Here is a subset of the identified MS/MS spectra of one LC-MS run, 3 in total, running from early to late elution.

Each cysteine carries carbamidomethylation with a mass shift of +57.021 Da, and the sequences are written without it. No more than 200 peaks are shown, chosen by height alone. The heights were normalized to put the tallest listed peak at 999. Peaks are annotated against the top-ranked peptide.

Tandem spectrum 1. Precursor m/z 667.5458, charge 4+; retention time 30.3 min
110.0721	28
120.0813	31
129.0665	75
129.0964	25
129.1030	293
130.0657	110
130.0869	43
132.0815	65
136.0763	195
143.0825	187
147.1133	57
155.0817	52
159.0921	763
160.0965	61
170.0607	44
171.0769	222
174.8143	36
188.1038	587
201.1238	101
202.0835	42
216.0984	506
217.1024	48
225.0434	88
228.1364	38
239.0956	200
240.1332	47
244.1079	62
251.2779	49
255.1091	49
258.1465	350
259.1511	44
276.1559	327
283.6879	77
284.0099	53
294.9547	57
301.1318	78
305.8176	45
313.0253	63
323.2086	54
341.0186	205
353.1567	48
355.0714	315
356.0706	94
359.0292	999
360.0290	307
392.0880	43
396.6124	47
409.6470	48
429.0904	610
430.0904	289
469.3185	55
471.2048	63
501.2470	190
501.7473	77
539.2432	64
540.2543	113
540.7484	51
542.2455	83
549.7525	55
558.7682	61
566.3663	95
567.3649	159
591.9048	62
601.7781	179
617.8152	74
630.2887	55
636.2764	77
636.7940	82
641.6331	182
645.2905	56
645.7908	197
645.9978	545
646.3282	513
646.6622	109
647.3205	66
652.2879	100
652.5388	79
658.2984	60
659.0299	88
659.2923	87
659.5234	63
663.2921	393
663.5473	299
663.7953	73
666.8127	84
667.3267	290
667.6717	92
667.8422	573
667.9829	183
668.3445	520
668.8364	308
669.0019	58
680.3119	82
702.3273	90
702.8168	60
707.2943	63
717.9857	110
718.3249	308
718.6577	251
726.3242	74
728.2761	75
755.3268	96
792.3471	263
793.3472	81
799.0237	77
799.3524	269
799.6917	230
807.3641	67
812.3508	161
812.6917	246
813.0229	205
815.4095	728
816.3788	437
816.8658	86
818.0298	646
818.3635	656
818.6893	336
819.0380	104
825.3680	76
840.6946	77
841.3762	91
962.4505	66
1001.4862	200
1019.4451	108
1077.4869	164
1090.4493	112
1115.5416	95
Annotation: 129.10 y1-H2O, 130.07 y2-NH3++, 130.09 y1-NH3, 136.08 immonium Y, 147.11 y1, 159.09 immonium W, 160.10 immonium W iso1, 188.10 a2, 202.08 NS internal, 216.10 b2, 217.10 b2 iso1, 244.11 GW internal, 255.11 b3-H2O, 258.15 y2-H2O, 259.15 y2-H2O iso1, 276.16 y2, 301.13 WN internal, 471.20 y4-NH3, 501.25 y9++, 501.75 y9++ iso1, 549.75 y10-NH3++, 601.78 y11++, 636.79 y12-NH3++, 641.63 y17+++, 645.29 y12++, 663.29 parent-NH3++++, 663.55 parent-NH3++++ iso1, 663.80 parent-NH3++++ iso2, 702.33 y13++, 717.99 y19+++, 728.28 b7-NH3, 799.02 y21+++, 807.36 y15-H2O++, 815.41 y8, 816.38 y15++, 818.03 y22+++, 818.36 y22+++ iso1, 1001.49 y9, 1019.45 y18++, 1090.45 b20++, 1115.54 y10
Top candidate: NTGGWNDYKNNNSSNWGGGRPDEK (0.99)

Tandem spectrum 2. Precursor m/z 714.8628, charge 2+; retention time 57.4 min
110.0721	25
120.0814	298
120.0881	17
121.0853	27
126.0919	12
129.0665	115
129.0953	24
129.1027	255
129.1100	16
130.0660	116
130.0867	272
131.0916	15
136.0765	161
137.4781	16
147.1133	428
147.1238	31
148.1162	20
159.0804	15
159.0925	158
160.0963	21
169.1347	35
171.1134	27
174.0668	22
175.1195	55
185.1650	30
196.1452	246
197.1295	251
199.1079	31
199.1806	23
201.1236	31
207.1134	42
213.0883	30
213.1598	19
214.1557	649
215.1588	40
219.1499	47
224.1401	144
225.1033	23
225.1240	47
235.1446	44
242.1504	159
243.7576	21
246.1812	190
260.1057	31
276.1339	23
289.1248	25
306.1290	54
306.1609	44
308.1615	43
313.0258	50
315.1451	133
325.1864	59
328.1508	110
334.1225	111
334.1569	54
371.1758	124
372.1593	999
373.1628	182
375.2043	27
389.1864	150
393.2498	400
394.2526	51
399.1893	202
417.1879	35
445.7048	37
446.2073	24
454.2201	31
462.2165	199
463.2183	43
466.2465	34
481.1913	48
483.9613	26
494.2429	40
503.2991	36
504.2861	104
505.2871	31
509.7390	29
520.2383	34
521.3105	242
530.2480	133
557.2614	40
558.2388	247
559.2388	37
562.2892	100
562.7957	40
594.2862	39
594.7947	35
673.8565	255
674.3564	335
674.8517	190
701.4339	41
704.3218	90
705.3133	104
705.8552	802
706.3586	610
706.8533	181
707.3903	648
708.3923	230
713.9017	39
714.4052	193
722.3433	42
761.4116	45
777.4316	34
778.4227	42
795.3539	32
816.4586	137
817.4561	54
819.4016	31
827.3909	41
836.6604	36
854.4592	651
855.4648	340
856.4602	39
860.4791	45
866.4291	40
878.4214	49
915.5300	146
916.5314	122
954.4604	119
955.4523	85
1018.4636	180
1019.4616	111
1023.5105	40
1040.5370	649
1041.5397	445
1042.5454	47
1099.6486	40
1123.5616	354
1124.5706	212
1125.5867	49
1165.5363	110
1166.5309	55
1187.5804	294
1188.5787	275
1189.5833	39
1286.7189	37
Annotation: 120.08 immonium F, 121.09 immonium F iso1, 129.10 y1-H2O, 130.09 y1-NH3, 131.09 y1-NH3 iso1, 147.11 y1, 148.12 y1 iso1, 159.09 immonium W, 160.10 immonium W iso1, 214.16 a2, 215.16 a2 iso1, 224.14 b2-H2O, 225.12 b2-NH3, 242.15 b2, 246.18 y2, 276.13 QF internal, 306.13 M[Oxidation]W-CO internal, 306.16 WF-CO internal, 315.15 WQ internal, 325.19 b3-CH4SO, 334.12 M[Oxidation]W internal, 334.16 WF internal, 371.18 b3-H2O, 372.16 b3-NH3, 373.16 b3-NH3 iso1, 375.20 QFV internal, 389.19 b3, 393.25 y3, 394.25 y3 iso1, 462.22 FWQ internal, 463.22 FWQ internal iso1, 481.19 M[Oxidation]WF internal, 503.30 y4-H2O, 504.29 y4-NH3, 505.29 y4-NH3 iso1, 520.24 WFW internal, 521.31 y4, 557.26 b4-H2O, 558.24 b4-NH3, 559.24 b4-NH3 iso1, 562.29 y8-CH4SO++, 562.80 y8-CH4SO++ iso1, 594.29 y8++, 704.32 b5-H2O, 705.31 b5-NH3, 705.86 parent-H2O++, 706.36 parent-H2O++ iso1, 707.39 y5, 708.39 y5 iso1, 854.46 y6, 855.46 y6 iso1, 1018.46 b7-H2O, 1019.46 b7-H2O iso1, 1023.51 y7-NH3, 1040.54 y7, 1041.54 y7 iso1, 1042.55 y7 iso2, 1165.54 b8-H2O, 1166.53 b8-H2O iso1, 1187.58 y8, 1188.58 y8 iso1, 1189.58 y8 iso2
Top candidate: QIM[Oxidation]WFWQFVK (0.99)

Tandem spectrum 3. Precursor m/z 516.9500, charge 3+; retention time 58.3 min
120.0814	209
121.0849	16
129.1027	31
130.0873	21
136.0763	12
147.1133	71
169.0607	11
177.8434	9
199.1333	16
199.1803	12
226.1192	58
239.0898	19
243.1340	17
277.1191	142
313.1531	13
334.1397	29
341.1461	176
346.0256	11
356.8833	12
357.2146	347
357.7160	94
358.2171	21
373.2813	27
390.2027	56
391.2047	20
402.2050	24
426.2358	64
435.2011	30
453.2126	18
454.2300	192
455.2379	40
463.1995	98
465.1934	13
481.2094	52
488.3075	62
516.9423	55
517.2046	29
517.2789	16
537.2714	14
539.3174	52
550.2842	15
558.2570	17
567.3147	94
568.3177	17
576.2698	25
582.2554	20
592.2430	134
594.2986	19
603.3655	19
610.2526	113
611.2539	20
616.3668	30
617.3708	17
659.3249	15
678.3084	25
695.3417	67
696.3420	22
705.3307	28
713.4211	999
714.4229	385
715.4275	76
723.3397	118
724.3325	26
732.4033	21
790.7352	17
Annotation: 120.08 immonium F, 121.08 immonium F iso1, 129.10 y1-H2O, 130.09 y1-NH3, 147.11 y1, 169.06 b2-H2O, 226.12 PQ internal, 243.13 EL internal, 277.12 FE internal, 334.14 b3, 341.15 PQD internal, 357.21 y6++, 357.72 y6++ iso1, 358.22 y6++ iso2, 373.28 y3, 390.20 FEL internal, 391.20 FEL internal iso1, 453.21 a4, 454.23 IPQD internal, 455.24 IPQD internal iso1, 463.20 b4-H2O, 481.21 b4, 488.31 y4, 537.27 FFEL internal, 567.31 PQDLI internal, 568.32 PQDLI internal iso1, 582.26 a5, 592.24 b5-H2O, 610.25 b5, 611.25 b5 iso1, 616.37 y5, 617.37 y5 iso1, 695.34 a6, 696.34 a6 iso1, 705.33 b6-H2O, 713.42 y6, 714.42 y6 iso1, 715.43 y6 iso2, 723.34 b6
Top candidate: EGFFELIPQDLIK (0.99)

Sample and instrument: Organism(s): Homo sapiens. Peptides were generated by digestion with trypsin. The spectra were recorded with HCD fragmentation.